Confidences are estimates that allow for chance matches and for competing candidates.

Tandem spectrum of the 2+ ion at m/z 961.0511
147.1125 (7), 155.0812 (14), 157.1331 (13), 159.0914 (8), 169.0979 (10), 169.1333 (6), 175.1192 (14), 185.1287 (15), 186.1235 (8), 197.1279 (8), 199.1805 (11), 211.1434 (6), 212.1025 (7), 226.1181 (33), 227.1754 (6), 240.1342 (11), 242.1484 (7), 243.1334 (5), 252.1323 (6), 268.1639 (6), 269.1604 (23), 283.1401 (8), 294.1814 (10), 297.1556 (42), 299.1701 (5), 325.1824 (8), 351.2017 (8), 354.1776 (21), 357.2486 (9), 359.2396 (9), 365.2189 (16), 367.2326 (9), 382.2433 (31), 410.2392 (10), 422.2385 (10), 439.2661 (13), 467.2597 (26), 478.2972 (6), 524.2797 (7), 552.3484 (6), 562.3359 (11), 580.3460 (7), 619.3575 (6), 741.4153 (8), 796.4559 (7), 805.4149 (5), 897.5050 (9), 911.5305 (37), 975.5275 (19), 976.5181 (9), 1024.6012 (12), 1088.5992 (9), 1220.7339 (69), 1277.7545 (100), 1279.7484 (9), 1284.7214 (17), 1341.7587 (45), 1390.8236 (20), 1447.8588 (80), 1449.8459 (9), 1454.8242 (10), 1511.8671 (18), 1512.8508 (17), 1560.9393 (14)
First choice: LTYTM[Oxidation]ILNLLRVDALR
Estimated probability: 0.90
Competing matches: none
Precursor mass error: +0.5 ppm | Cleavages seen: 4 of 15 | Protein match: Superkiller complex protein 2 (SKIC2, Q15477) | Organism: Homo sapiens | Measured neutral mass: 1920.088 Da | Order not fixed by the main ion series: L1-N8, L9-V12, A14-L15
Identified fragments: y1 (175.1192); y3 (359.2396); y8^2 (478.2972); b12 (1447.8588); b2-H2O (197.1279)

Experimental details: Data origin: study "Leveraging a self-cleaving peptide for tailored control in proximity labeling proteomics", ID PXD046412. The origin of the sample is Homo sapiens. Experimental condition: material: cells; extract: streptavidin pull-down of biotinylated proteins. The digest was prepared with trypsin. Run on Q Exactive HF. Fragment peaks have been charge-reduced to 1+ wherever their charge could be determined.